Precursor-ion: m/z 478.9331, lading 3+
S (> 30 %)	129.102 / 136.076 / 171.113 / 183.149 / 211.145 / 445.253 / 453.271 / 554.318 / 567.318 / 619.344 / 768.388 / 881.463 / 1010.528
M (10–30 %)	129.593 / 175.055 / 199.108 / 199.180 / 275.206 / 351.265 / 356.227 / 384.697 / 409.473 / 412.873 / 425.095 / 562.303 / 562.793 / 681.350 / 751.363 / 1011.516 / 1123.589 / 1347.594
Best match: TPLLELSNYEKK
Estimated confidence: 99%
Lower-ranked matches: none
Chemical formula: C65H107N15O21
Calculated monoisotopic mass: 1433.7766 Da
Explained intensity: 74%
Cleavages seen: 9 of 11
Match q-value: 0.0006
Protein match: Cysteine synthase (cysK, A0A4P9CC48)
Organism: Eubacterium maltosivorans
Observed mass: 1433.777 Da
Annotation:
275.206 → y2
567.318 → y4
681.350 → y5
768.388 → y6
384.697 → y6^2
881.463 → y7
1010.528 → y8
1123.589 → y9
562.303 → y9^2
445.253 → y11^3
199.108 → b2
554.318 → b5
129.102 → y1-H2O
129.593 → y2-NH3^2
751.363 → y6-NH3
171.113 → a2
183.149 → internal PL-CO
211.145 → internal PL
453.271 → internal PLLE
136.076 → imm(Y)

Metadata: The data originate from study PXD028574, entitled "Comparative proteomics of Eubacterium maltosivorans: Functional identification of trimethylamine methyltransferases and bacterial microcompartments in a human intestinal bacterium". The analysed material came from Eubacterium maltosivorans. Recorded for this sample: material: cells; medium: basal medium with 2.5 g/L peptone and 2.5 g/L yeast extract; treatment: carnitine; dose: 20 mM; time: late exponential phase. Protein cleavage by trypsin. Fragmentation by HCD; spectra measured on Orbitrap Exploris 480.